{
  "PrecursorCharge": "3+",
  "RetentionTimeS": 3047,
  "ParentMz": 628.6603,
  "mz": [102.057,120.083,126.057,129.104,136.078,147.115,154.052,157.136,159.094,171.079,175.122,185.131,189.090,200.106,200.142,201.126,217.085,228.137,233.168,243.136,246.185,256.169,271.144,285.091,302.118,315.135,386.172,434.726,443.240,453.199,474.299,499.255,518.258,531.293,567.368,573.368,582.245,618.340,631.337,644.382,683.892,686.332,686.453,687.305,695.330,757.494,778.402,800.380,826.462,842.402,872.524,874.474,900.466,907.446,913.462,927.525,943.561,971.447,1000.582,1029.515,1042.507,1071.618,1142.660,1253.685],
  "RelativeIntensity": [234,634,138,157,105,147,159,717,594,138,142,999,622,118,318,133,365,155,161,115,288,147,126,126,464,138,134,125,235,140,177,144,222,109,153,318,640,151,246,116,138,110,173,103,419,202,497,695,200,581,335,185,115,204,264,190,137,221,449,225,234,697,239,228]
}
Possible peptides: {"SEWDIPTQTC(+57.02)VLAHVK": "near certain"}
PTMs: carbamidomethylation on C10 | Molecular formula: C83H130N22O26S | Calculated mass: 1882.9247 Da | Precursor mass error: +18.2 ppm | Share of listed intensity explained: 19% | Cleavages seen: 7 of 15 | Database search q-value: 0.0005 | Protein: Ethanolamine ammonia-lyase large subunit (eutB, A0A1D2LK93) | Protein positions: 214-229 | Observed mass: 1882.959 Da
Peak assignments: 147.115 = y1 | 246.185 = y2 | 567.368 = y5 | 927.525 = y8 | 1253.685 = y11 | 683.892 = y12²⁺ | 217.085 = b2 | 129.104 = y1-H2O | 618.340 = y11-H2O²⁺ | 189.090 = a2 | 102.057 = imm. E | 159.094 = imm. W

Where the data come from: Sample conditions: material: bacterial cells; medium: meat simulation medium; time: exponential growth phase. Digestion was done with trypsin. Fragmentation: HCD; instrument: Q Exactive HF-X.